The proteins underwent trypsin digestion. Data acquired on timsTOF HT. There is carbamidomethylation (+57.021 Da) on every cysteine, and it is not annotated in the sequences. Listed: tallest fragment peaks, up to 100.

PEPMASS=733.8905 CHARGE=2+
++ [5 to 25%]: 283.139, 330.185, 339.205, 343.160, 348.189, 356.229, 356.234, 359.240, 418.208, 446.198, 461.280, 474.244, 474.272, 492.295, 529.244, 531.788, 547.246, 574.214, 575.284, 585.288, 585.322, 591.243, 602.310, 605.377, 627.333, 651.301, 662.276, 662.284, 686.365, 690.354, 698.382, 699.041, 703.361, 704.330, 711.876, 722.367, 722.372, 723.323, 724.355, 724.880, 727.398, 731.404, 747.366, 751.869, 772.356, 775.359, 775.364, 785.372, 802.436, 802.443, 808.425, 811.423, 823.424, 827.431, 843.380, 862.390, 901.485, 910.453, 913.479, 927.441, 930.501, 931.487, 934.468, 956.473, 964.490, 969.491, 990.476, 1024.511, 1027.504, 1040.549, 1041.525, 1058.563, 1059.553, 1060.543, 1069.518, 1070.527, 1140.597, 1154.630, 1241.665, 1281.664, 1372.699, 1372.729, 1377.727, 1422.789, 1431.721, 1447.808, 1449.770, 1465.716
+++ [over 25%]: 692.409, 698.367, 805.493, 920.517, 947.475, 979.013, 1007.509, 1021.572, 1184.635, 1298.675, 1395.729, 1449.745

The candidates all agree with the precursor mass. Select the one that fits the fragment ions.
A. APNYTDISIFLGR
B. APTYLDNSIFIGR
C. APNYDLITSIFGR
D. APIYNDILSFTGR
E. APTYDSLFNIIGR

A, peptide APNYTDISIFLGR. b and y ions matched: 16 for A, 8 for B, 8 for C, 3 for D and 3 for E.

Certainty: firm
Peak identities: 1021.572: y9+ | 1395.729: y12+ | 698.367: y12++ | 692.409: y6+ | 920.517: y8+ | 1298.675: y11+ | 1184.635: y10+ | 805.493: y7+ | 492.295: y4+ | 418.208: a4+ | 1377.727: y12-H2O+ | 747.366: a7+ | 605.377: y5+ | 591.243: internal-PNYTD | 724.880: parent-H2O++ | 1281.664: y11-NH3+ | 446.198: b4+ | 775.364: b7+ | 348.189: internal-SIF | 662.276: b6+ | 704.330: internal-PNYTDI | 862.390: b8+ | 529.244: b5-H2O+ | 283.139: b3+ | 547.246: b5+